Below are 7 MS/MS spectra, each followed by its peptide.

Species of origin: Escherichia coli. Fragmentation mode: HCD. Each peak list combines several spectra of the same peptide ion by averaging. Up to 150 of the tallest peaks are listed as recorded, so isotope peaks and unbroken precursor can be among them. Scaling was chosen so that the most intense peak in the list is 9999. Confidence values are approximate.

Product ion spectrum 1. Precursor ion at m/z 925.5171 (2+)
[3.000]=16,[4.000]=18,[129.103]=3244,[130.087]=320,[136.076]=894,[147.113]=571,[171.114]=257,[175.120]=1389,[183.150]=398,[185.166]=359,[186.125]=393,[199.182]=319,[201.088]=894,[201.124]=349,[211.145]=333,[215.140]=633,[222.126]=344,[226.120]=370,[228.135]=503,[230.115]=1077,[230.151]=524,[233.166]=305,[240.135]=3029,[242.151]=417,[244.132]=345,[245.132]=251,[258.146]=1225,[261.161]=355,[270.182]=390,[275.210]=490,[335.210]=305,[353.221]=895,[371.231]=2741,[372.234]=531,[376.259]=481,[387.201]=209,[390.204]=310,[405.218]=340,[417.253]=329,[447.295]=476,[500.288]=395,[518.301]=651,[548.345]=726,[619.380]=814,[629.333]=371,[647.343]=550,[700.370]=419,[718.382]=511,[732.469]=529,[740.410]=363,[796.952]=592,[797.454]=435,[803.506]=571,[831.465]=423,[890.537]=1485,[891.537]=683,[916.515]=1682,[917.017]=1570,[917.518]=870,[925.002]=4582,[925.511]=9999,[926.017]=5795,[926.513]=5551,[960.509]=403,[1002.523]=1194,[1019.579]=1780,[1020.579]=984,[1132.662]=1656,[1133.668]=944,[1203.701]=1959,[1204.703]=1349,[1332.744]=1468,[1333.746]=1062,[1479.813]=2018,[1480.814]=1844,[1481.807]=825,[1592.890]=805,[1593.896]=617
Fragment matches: y1 +K at 147.113 | y2 +K at 275.210 | y3 +T at 376.259 | y4 +A at 447.295 | y5 +T at 548.345 | y6 +A at 619.380 | y7 +L at 732.469 | y8 +A at 803.506 | y9 +S at 890.537 | y10 +E at 1019.579 | y11 +L at 1132.662 | y12 +A at 1203.701 | y13 +E at 1332.744 | y14 +F at 1479.813 | y14^2 at 740.410 | y15 +I at 1592.890 | y15^2 at 796.952 | b2 +EK at 258.146 | b3 +I at 371.231 | b4 +F at 518.301 | b5 +E at 647.343 | b6 +A at 718.382 | b7 +L at 831.465 | b8 +E at 960.509 | y1-H2O at 129.103 | y1-NH3 at 130.087 | b2-H2O at 240.135 | b3-H2O at 353.221 | b4-H2O at 500.288 | b5-H2O at 629.333 | b6-H2O at 700.370 | a2 at 230.151 | prec-H2O^2 at 916.515 | prec^2 at 925.511 | internal-EA at 201.088 | internal-ATA-H2O at 226.120 | internal-IF-CO at 233.166 | internal-ATA at 244.132 | internal-IF at 261.161 | internal-IFE at 390.204 | b3 iso1 at 372.234 | y15^2 iso1 at 797.454 | y9 iso1 at 891.537 | prec-H2O^2 iso1 at 917.017 | prec-H2O^2 iso2 at 917.518 | prec^2 iso1 at 926.017 | prec^2 iso2 at 926.513 | y10 iso1 at 1020.579 | y11 iso1 at 1133.668 | y12 iso1 at 1204.703 | y13 iso1 at 1333.746 | y14 iso1 at 1480.814 | y14 iso2 at 1481.807 | y15 iso1 at 1593.896
Putative peptide: EKIFEALESALATATKK - 0.99
Share of listed intensity explained: 82%; Bond coverage: 15 of 16; Organism: Escherichia coli

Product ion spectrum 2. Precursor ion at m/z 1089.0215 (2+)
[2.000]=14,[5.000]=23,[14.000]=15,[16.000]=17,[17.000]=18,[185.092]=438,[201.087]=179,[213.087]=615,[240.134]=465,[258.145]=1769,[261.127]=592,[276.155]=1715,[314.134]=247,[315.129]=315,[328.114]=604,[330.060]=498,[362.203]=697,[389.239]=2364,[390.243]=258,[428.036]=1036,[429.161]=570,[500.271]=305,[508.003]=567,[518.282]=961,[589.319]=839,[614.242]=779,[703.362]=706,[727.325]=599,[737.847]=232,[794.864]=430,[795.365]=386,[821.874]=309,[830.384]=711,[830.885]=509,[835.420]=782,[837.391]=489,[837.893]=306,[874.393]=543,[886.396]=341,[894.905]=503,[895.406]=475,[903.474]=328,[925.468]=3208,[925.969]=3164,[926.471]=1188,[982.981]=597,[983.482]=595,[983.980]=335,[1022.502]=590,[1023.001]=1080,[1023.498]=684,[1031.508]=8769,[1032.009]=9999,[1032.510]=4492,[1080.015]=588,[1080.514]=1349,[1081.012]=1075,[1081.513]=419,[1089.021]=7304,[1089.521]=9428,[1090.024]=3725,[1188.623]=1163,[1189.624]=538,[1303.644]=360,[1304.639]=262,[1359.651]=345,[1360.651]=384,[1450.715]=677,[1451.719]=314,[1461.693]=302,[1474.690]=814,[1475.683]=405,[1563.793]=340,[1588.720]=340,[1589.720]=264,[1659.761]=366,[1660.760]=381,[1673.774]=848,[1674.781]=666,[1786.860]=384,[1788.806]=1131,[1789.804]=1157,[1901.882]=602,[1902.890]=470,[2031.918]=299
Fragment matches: y2 +EK at 276.155 | y3 +L at 389.239 | y4 +E at 518.282 | y5 +A at 589.319 | y6 +N at 703.362 | y8 +SL at 903.474 | y10 +RE at 1188.623 | y11 +D at 1303.644 | y12 +F at 1450.715 | y13 +L at 1563.793 | y16^2 +TGQ at 925.468 | y17^2 +D at 982.981 | y18^2 +P at 1031.508 | b2 +DP at 213.087 | b3 +D at 328.114 | b4 +T at 429.161 | b6 +GQ at 614.242 | b7 +L at 727.325 | b8 +F at 874.393 | b13 at 1474.690 | b13^2 at 737.847 | b14 +N at 1588.720 | b14^2 at 794.864 | b15 +A at 1659.761 | b15^2 at 830.384 | b16 +E at 1788.806 | b16^2 at 894.905 | b17 +L at 1901.882 | y2-H2O at 258.145 | y4-H2O at 500.271 | y18-H2O^2 at 1022.502 | y18-NH3^2 at 1023.001 | b15-NH3^2 at 821.874 | b16-NH3^2 at 886.396 | a2 at 185.092 | prec-H2O^2 at 1080.015 | prec-NH3^2 at 1080.514 | prec^2 at 1089.021 | internal-AE at 201.087 | internal-PDT at 314.134 | internal-NAE at 315.129 | y3 iso1 at 390.243 | b14^2 iso1 at 795.365 | b15^2 iso1 at 830.885 | b16^2 iso1 at 895.406 | y16^2 iso1 at 925.969 | y16^2 iso2 at 926.471 | y17^2 iso1 at 983.482 | y17^2 iso2 at 983.980 | y18-NH3^2 iso1 at 1023.498 | y18^2 iso1 at 1032.009 | y18^2 iso2 at 1032.510 | prec-NH3^2 iso1 at 1081.012 | prec-NH3^2 iso2 at 1081.513 | prec^2 iso1 at 1089.521 | prec^2 iso2 at 1090.024 | y10 iso1 at 1189.624 | y11 iso1 at 1304.639 | y12 iso1 at 1451.719 | b13 iso1 at 1475.683 | b14 iso1 at 1589.720 | b15 iso1 at 1660.760 | b16 iso1 at 1789.804 | b17 iso1 at 1902.890
Putative peptide: DPDTGQLFDRESLNAELEK - 0.99
Share of listed intensity explained: 91%; Bond coverage: 14 of 18; Organism: Escherichia coli

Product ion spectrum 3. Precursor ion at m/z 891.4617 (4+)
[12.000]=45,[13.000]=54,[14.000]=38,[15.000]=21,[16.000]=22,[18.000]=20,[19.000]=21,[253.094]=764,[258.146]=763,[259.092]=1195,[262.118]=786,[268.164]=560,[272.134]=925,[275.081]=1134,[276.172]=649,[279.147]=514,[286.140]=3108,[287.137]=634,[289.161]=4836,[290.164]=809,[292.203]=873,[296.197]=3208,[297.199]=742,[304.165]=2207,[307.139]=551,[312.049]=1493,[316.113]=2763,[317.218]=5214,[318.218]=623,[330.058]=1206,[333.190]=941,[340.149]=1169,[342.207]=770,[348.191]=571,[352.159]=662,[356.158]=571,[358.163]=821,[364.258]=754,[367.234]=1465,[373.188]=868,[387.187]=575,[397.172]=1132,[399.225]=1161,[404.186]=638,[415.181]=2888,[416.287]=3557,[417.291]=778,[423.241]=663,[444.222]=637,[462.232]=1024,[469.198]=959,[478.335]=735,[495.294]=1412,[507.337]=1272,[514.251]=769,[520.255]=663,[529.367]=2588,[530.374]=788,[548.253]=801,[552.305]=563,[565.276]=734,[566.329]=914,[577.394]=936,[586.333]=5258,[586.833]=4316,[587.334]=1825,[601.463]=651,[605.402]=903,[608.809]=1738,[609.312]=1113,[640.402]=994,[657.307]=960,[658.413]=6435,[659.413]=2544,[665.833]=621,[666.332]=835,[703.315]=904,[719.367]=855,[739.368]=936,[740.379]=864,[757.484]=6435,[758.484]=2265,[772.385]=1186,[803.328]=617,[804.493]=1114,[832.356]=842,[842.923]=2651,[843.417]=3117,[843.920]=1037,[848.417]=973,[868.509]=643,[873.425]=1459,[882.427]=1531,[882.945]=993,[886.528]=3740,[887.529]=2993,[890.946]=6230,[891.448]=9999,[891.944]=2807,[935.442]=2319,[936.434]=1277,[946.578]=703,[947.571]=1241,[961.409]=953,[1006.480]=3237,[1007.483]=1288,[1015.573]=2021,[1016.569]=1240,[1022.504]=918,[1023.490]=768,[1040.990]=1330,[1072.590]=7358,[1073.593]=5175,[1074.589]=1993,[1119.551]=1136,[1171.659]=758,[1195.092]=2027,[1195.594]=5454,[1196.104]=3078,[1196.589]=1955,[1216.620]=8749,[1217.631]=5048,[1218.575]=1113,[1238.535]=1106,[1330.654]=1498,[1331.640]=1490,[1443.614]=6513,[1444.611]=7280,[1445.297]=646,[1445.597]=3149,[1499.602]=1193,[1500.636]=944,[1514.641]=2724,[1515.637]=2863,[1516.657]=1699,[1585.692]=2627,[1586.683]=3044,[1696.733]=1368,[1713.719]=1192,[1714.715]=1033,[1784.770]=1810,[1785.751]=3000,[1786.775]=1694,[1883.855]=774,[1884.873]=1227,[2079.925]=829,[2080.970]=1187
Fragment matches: y2 +NR at 289.161 | y3 +D at 404.186 | y6 +NNA at 703.315 | y6^2 at 352.159 | y7 +E at 832.356 | y8 +E at 961.409 | y12 at 1443.614 | y13 +A at 1514.641 | y14 +A at 1585.692 | y15 +Q at 1713.719 | y16 +A at 1784.770 | y17 +V at 1883.855 | y19 +PV at 2079.925 | y22^2 +VPL at 1195.092 | b14^3 at 495.294 | y2-NH3 at 272.134 | y5-H2O^2 at 286.140 | y15-NH3 at 1696.733 | b3-H2O at 262.118 | y2 iso1 at 290.164 | y22^2 iso1 at 1195.594 | y22^2 iso2 at 1196.104 | y22^2 iso3 at 1196.589 | y12 iso1 at 1444.611 | y12 iso2 at 1445.597 | y13 iso1 at 1515.637 | y13 iso2 at 1516.657 | y14 iso1 at 1586.683 | y15 iso1 at 1714.715 | y16 iso1 at 1785.751 | y16 iso2 at 1786.775 | y17 iso1 at 1884.873
Putative peptide: E[Glu->pyro-Glu]APAPRTELVKVPLPVVAQAAPEQQEENNADNR - 0.90
Share of listed intensity explained: 27%; Bond coverage: 13 of 32

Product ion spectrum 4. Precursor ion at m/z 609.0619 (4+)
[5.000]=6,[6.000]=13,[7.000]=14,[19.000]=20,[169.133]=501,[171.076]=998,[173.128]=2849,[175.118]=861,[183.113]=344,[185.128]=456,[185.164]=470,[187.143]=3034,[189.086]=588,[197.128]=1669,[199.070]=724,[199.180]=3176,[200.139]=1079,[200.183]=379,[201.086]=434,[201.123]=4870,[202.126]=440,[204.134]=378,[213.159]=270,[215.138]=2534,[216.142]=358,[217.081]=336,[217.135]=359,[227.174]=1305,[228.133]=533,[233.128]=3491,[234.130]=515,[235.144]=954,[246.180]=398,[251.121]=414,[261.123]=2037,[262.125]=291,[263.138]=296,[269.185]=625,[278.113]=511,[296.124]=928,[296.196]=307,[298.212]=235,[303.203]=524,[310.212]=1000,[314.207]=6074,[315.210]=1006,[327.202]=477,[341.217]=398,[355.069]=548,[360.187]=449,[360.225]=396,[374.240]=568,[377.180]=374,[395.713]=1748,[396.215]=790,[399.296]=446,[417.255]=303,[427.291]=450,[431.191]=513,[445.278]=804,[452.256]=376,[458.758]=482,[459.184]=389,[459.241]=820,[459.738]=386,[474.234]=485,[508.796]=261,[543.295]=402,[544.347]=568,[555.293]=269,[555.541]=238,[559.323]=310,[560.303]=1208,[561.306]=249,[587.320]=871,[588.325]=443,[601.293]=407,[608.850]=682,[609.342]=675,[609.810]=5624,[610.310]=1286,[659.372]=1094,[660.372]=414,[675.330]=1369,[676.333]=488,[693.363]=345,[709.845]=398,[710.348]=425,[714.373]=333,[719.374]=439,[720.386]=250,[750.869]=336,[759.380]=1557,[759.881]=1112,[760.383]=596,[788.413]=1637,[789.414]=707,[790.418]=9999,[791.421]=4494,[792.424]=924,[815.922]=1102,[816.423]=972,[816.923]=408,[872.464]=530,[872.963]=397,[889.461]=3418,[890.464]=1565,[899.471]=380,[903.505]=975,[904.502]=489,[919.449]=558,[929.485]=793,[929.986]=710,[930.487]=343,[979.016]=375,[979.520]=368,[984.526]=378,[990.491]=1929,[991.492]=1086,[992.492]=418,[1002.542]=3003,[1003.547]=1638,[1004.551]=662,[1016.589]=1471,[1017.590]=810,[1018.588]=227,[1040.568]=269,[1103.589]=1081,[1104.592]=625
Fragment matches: y2 +VK at 246.180 | y3 +N at 360.225 | y5 +AE at 560.303 | y6 +D at 675.330 | y8^2 +NK at 459.241 | y12^2 at 709.845 | y13^2 +V at 759.380 | y15^2 +LI at 872.464 | y16^2 +N at 929.485 | y17^2 +V at 979.016 | b2 +ES at 217.081 | y13-NH3^2 at 750.869 | b2-H2O at 199.070 | b3-H2O at 296.124 | b4-H2O at 459.184 | a2 at 189.086 | y8^2 iso1 at 459.738 | y5 iso1 at 561.306 | y6 iso1 at 676.333 | y12^2 iso1 at 710.348 | y13^2 iso1 at 759.881 | y13^2 iso2 at 760.383 | y15^2 iso1 at 872.963 | y16^2 iso1 at 929.986 | y16^2 iso2 at 930.487 | y17^2 iso1 at 979.520
Putative peptide: ESPYVNLIVTREDNKDAENVK - 0.90
Share of listed intensity explained: 13%; Bond coverage: 11 of 20; Organism: Escherichia coli

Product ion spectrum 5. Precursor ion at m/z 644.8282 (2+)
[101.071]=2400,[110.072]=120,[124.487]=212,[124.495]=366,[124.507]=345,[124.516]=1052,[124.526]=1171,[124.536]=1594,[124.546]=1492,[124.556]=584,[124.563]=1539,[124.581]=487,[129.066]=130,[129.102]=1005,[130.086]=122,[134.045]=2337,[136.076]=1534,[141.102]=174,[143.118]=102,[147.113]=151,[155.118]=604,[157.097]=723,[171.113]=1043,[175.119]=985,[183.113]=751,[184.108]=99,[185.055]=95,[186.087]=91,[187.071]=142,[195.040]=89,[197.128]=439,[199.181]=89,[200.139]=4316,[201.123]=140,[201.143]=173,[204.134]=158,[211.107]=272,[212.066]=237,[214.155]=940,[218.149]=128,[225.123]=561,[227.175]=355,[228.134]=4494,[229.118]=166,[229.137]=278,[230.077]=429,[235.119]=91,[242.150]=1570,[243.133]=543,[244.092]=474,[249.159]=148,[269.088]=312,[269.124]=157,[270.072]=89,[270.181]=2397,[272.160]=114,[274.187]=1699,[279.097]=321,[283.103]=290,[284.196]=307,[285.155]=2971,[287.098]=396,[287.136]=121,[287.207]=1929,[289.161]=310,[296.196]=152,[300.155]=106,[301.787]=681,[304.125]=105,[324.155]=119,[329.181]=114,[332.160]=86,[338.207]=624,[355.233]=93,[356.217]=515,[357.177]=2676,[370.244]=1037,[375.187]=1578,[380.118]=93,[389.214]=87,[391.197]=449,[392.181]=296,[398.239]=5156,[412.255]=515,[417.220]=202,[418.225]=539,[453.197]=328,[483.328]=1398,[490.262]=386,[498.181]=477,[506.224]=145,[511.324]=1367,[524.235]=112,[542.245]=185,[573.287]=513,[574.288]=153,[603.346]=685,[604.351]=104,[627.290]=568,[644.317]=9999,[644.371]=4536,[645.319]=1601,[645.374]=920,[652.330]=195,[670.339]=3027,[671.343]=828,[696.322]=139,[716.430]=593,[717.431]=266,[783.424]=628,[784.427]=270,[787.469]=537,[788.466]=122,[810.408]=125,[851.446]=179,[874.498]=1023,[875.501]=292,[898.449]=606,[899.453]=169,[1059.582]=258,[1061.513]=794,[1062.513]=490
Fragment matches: y1 +R at 175.119 | y2 +V at 274.187 | y3 +D at 389.214 | y4 +T at 490.262 | y5 +L at 603.346 | y6 +L at 716.430 | y7 +A at 787.469 | y8 +S at 874.498 | y10 +GQ at 1059.582 | b2 +DN at 230.077 | b3 +G at 287.098 | b2-H2O at 212.066 | b3-H2O at 269.088 | b3-NH3 at 270.072 | Q immonium at 101.071 | y5 iso1 at 604.351 | y6 iso1 at 717.431 | y7 iso1 at 788.466 | y8 iso1 at 875.501
Putative peptide: DNGQSALLTDVR - 0.90
Share of listed intensity explained: 11%; Bond coverage: 10 of 11
Another precursor seems to contribute: NLYDLPPEEAK, charge 2, m/z 644.82; its peaks: y1 at 147.113 | y2 at 218.149 | b2 at 228.134 | b3 at 391.197 | b4 at 506.224 | y5 at 573.287 | y6 at 670.339 | y7 at 783.424 | y8 at 898.449 | y9 at 1061.513

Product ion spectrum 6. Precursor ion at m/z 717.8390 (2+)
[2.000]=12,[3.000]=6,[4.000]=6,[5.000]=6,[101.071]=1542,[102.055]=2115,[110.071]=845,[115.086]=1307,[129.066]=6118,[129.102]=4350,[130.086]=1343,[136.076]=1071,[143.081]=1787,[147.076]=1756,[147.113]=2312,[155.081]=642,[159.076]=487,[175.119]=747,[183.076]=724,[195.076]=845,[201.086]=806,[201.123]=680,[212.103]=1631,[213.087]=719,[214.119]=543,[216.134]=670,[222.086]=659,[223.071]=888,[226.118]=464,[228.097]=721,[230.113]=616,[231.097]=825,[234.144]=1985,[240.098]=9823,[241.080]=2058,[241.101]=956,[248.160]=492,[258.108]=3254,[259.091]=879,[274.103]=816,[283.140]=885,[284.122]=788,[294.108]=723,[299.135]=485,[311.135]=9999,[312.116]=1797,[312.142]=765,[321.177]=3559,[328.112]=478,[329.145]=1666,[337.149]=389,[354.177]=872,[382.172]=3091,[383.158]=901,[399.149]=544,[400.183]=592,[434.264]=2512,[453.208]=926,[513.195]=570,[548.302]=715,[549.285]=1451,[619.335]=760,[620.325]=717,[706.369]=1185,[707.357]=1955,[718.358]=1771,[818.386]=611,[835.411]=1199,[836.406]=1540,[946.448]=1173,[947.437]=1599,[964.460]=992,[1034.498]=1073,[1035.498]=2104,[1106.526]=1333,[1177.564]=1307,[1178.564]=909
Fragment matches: y1 +K at 147.113 | y2 +S at 234.144 | y3 +S at 321.177 | y4 +L at 434.264 | y5 +N[Deamidated] at 549.285 | y6 +A at 620.325 | y7 +S at 707.357 | y7^2 at 354.177 | y8 +E at 836.406 | y9 +Q at 964.460 | y10 +A at 1035.498 | y11 +A at 1106.526 | y12 +A at 1177.564 | b2 +EQ at 258.108 | b3 +A at 329.145 | b4 +A at 400.183 | y1-H2O at 129.102 | y1-NH3 at 130.086 | y2-H2O at 216.134 | y8-H2O at 818.386 | y9-H2O at 946.448 | y9-NH3 at 947.437 | b2-H2O at 240.098 | b2-NH3 at 241.080 | b3-H2O at 311.135 | b3-NH3 at 312.116 | b4-H2O at 382.172 | b4-NH3 at 383.158 | b5-H2O at 453.208 | a1 at 102.055 | a2 at 230.113 | internal-AA-CO at 115.086 | internal-AA at 143.081 | internal-SA at 159.076 | internal-LS at 201.123 | internal-AAA at 214.119 | internal-SAN[Deamidated] at 274.103 | Q immonium at 101.071 | b2-H2O iso1 at 241.101 | b3-H2O iso1 at 312.142 | y12 iso1 at 1178.564
Putative peptide: EQAAAQESAN[Deamidated]LSSK - 0.99
Share of listed intensity explained: 71%; Bond coverage: 12 of 13; Organism: Escherichia coli

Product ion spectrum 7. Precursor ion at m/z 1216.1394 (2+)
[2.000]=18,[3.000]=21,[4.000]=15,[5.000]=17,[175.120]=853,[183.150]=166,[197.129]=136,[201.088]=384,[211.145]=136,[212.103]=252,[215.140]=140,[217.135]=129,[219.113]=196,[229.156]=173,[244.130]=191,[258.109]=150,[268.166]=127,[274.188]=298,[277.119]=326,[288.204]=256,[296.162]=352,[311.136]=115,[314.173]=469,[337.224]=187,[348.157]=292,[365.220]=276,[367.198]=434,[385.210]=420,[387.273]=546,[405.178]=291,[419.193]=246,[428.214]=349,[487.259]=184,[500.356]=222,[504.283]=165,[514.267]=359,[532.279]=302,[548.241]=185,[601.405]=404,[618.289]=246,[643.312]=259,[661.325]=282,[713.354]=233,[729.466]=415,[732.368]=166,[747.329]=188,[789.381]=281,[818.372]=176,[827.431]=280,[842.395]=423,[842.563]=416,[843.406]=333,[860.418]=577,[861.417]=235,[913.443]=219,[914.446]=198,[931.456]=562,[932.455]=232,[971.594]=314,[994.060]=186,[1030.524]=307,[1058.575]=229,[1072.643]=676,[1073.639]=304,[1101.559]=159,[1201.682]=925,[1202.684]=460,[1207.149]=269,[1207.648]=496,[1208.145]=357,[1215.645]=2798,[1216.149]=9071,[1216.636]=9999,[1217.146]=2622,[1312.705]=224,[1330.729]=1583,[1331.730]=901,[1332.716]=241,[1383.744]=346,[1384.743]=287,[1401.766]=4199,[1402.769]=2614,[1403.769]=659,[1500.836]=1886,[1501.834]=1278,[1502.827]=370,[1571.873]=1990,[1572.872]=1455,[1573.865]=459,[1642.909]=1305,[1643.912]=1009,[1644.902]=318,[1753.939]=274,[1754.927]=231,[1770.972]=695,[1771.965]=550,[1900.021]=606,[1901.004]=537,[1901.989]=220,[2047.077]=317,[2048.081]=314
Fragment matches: y1 +R at 175.120 | y2 +V at 274.188 | y3 +L at 387.273 | y4 +L at 500.356 | y5 +T at 601.405 | y6 +Q at 729.466 | y8 +EL at 971.594 | y9 +T at 1072.643 | y10 +E at 1201.682 | y11 +E at 1330.729 | y12 +A at 1401.766 | y13 +V at 1500.836 | y14 +A at 1571.873 | y15 +A at 1642.909 | y16 +Q at 1770.972 | y17 +E at 1900.021 | y18 +F at 2047.077 | b2 +EA at 201.088 | b3 +L at 314.173 | b4 +A at 385.210 | b5 +F at 532.279 | b6 +E at 661.325 | b7 +Q at 789.381 | b8 +A at 860.418 | b9 +A at 931.456 | b10 +V at 1030.524 | b11 +A at 1101.559 | y11-H2O at 1312.705 | y12-H2O at 1383.744 | y16-NH3 at 1753.939 | b3-H2O at 296.162 | b4-H2O at 367.198 | b5-H2O at 514.267 | b6-H2O at 643.312 | b9-H2O at 913.443 | a5 at 504.283 | prec-H2O^2 at 1207.149 | prec^2 at 1216.149 | internal-TL-H2O at 197.129 | internal-TL at 215.140 | internal-AF at 219.113 | internal-EQ at 258.109 | internal-FE at 277.119 | internal-AFE at 348.157 | internal-FEQ at 405.178 | b8 iso1 at 861.417 | b9-H2O iso1 at 914.446 | b9 iso1 at 932.455 | y9 iso1 at 1073.639 | y10 iso1 at 1202.684 | prec-H2O^2 iso1 at 1207.648 | prec-H2O^2 iso2 at 1208.145 | prec^2 iso1 at 1216.636 | prec^2 iso2 at 1217.146 | y11 iso1 at 1331.730 | y11 iso2 at 1332.716 | y12-H2O iso1 at 1384.743 | y12 iso1 at 1402.769 | y12 iso2 at 1403.769 | y13 iso1 at 1501.834 | y13 iso2 at 1502.827 | y14 iso1 at 1572.872 | y14 iso2 at 1573.865 | y15 iso1 at 1643.912 | y15 iso2 at 1644.902 | y16-NH3 iso1 at 1754.927 | y16 iso1 at 1771.965 | y17 iso1 at 1901.004 | y17 iso2 at 1901.989 | y18 iso1 at 2048.081
Putative peptide: EALAFEQAAVAEETELQTLLVR - 0.99
Share of listed intensity explained: 87%; Bond coverage: 19 of 21